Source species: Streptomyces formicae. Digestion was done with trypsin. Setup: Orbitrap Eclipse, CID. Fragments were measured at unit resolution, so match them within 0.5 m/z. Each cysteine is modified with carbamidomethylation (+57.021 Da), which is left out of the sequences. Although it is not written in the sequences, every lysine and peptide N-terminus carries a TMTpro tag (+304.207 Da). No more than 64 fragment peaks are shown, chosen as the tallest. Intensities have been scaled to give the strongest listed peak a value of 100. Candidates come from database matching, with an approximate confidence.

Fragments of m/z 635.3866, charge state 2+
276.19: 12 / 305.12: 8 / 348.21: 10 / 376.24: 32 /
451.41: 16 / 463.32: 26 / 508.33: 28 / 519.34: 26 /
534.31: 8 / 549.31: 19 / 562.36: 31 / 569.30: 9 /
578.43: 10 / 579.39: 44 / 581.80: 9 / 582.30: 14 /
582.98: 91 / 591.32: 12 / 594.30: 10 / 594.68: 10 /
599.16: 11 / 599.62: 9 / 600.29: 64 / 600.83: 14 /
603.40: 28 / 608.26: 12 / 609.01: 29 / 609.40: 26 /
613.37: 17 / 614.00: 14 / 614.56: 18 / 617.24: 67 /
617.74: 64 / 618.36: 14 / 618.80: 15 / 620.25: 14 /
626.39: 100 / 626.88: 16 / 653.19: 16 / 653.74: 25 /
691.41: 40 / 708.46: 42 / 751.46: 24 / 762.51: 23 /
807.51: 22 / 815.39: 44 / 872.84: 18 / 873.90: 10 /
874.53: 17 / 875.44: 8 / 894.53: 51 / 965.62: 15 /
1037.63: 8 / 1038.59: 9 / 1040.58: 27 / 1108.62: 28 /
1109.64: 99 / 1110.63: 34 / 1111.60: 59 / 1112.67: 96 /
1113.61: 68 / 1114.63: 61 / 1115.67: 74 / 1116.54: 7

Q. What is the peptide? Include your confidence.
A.
1. ASVEAGK [almost certain, 99%]

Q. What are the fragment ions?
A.
348.21: a1
376.24: b1
451.41: y1
463.32: b2
508.33: y2
534.31: a3
562.36: b3
579.39: y3
626.39: p-H2O++
691.41: b4
708.46: y4
762.51: b5
807.51: y5
894.53: y6

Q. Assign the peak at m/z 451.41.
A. The signal at m/z 451.41 corresponds to y1, namely the last residue (K), charge 1+.

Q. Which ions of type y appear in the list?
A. y1, y2, y3, y4, y5 and y6.

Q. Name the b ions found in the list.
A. b1, b2, b3, b4 and b5.